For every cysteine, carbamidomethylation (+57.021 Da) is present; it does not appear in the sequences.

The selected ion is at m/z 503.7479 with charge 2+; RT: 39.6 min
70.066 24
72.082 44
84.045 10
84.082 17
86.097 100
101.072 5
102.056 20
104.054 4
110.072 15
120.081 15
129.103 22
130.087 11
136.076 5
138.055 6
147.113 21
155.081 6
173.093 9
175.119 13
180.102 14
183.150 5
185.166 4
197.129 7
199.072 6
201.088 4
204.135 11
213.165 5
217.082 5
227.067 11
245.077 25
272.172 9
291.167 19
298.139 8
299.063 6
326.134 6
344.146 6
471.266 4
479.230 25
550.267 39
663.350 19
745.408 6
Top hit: EDVLAGMSGK
Probability correct: 99%
Other possibilities: none
Elemental formula: C41H71N11O16S
Calculated mass: 1005.4801 Da
Mass error: +1.1 ppm
Intensity explained: 70%
Cleavages seen: 7 of 9
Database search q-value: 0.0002
Protein: DNA topoisomerase 2-beta (TOP2B, Q02880)
Residues: 1205-1214
Measured neutral mass: 1005.481 Da
Residues the ladder does not order: E1-D2, G6-M7
What each peak is:
86.097	L/I immonium
72.082	V immonium
550.267	y6
245.077	b2
479.230	y5
129.103	y1-H2O
147.113	y1
102.056	a1
663.350	y7
291.167	y3
84.082	K-NH3 immonium
227.067	b2-H2O
130.087	y1-NH3
204.135	y2
84.045	E-H2O immonium
326.134	b3-H2O
344.146	b3
217.082	a2
104.054	M immonium

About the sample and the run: The sample is from Homo sapiens. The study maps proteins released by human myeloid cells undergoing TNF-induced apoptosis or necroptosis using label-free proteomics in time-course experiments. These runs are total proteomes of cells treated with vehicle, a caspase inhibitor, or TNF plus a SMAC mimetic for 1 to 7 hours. Sample details: time: 1 h; method: label-free. Digestion protease: trypsin. For these spectra the fragmentation method was HCD.